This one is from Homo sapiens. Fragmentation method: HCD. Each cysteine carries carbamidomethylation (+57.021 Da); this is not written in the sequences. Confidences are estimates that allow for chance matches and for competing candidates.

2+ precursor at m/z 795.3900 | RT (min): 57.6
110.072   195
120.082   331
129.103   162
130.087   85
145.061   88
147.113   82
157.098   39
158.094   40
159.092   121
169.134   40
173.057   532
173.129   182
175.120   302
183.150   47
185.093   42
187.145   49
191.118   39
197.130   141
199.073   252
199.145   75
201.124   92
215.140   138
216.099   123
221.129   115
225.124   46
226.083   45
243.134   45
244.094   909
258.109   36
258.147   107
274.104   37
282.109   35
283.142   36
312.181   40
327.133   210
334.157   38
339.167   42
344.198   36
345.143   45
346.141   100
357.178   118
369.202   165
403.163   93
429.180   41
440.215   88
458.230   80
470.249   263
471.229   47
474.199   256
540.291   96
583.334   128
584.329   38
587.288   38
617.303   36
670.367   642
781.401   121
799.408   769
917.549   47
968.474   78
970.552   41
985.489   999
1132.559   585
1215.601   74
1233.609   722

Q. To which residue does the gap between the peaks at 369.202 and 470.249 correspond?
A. Gap 101.047: threonine (T), residue mass 101.048.

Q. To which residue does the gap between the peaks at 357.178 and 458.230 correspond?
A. Gap of 101.052 observed, consistent with residue mass 101.048 for threonine (T).

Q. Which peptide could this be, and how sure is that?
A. DGAITFWESLTGHR [99%]

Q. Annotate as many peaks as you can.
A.
175.120 → y1
312.181 → y2
369.202 → y3
470.249 → y4
583.334 → y5
670.367 → y6
799.408 → y7
985.489 → y8
1132.559 → y9
1233.609 → y10
617.303 → y10(2+)
173.057 → b2
244.094 → b3
357.178 → b4
458.230 → b5
158.094 → y1-NH3
781.401 → y7-H2O
1215.601 → y10-H2O
226.083 → b3-H2O
339.167 → b4-H2O
440.215 → b5-H2O
587.288 → b6-H2O
145.061 → a2
216.099 → a3
173.129 → internal-SL-CO
187.145 → internal-IT-CO
197.130 → internal-IT-H2O
201.124 → internal-SL
215.140 → internal-IT
334.157 → internal-FW
403.163 → internal-WES
110.072 → imm. H
120.082 → imm. F
159.092 → imm. W

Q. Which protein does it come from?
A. Centrosomal protein of 76 kDa (CEP76, Q8TAP6), residues 417 to 430.

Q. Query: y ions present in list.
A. y1, y2, y3, y4, y5, y6, y7, y8, y9 and y10.